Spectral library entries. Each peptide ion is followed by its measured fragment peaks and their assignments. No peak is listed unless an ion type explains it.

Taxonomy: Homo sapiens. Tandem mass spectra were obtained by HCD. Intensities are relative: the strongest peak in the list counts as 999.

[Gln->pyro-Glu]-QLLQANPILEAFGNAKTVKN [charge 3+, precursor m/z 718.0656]
183.149	299	int. PI-CO
186.087	80	int. AN
197.129	139	a2
200.103	119	int. QA
211.144	262	int. PI
212.103	84	int. NP
215.139	93	int. LE-CO
225.123	113	b2
242.150	437	int. LQ
243.134	128	int. LE
283.140	109	int. ANP
310.213	128	a3
314.146	137	int. QAN
314.171	115	int. LEA
324.228	137	int. PIL
325.187	155	int. NPI
338.207	524	b3
355.234	279	int. LLQ
396.224	151	int. ANPI
438.272	148	a4
453.271	165	int. PILE
466.266	342	b4
509.309	109	a5
524.307	104	int. PILEA
537.304	299	b5
589.367	205	y5
651.346	128	b6
660.404	123	y6
751.422	764	y14++
774.447	227	y7
808.444	162	y15++
808.945	189	y15++ iso1
831.468	999	y8
843.962	142	y16++
898.984	88	y17-H2O++
978.537	783	y9
1049.574	747	y10
1178.616	660	y11
1291.701	696	y12
1501.835	152	y14
Probability correct: 99%

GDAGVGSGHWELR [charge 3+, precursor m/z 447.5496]
102.055	158	immonium E
110.072	453	immonium H
145.061	238	a2
173.056	348	b2
175.119	691	y1
244.093	130	b3
283.104	204	b4-H2O
288.203	545	y2
370.696	354	y5++
399.205	150	y6++
417.246	301	y3
442.723	185	y7++
462.228	142	y8-H2O++
471.234	999	y8++
520.768	225	y9++
549.279	342	y10++
584.797	127	y11++
603.326	759	y4
740.385	154	y5
797.406	223	y6
884.439	131	y7
941.459	519	y8
Probability correct: 99%